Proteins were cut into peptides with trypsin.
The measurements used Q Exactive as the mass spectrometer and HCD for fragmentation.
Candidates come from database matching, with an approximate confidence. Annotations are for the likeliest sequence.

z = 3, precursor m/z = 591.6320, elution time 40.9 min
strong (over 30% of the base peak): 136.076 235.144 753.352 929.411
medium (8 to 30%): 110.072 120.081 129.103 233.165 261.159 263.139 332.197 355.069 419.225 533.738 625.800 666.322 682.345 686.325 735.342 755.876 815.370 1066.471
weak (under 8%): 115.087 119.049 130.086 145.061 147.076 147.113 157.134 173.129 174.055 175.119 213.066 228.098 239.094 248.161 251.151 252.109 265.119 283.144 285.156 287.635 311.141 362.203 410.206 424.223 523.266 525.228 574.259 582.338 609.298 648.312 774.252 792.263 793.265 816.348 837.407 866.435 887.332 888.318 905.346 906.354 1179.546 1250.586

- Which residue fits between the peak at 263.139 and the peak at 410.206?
  The spacing of 147.067 matches phenylalanine (F), whose residue mass is 147.068.

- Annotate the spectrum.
  Imm-H	110.072
Imm-F	120.081
Imm-Y	136.076
y1	175.119
FL-28 internal	233.165
a2	235.144
LH internal	251.151
HN internal	252.109
FL internal	261.159
b2	263.139
YF-28 internal	283.144
YF internal	311.141
FLA internal	332.197
b3	410.206
YFL internal	424.223
y4	523.266
y8-17(2+)	525.228
y8(2+)	533.738
y10(2+)	625.800
y11(2+)	682.345
y5	686.325
y12(2+)	755.876
y6	815.370
y13(2+)	837.407
y7	929.411
y8	1066.471
y9	1179.546
y10	1250.586

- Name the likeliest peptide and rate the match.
  VYFLALHNEYYNAR
Chance of being right: 0.99

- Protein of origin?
  Eukaryotic translation initiation factor 3 subunit C (NIP1, A0A366PA69), residues 511 to 524.

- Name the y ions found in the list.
  y1, y4, y5, y6, y7, y8, y9, y10, y11, y12 and y13.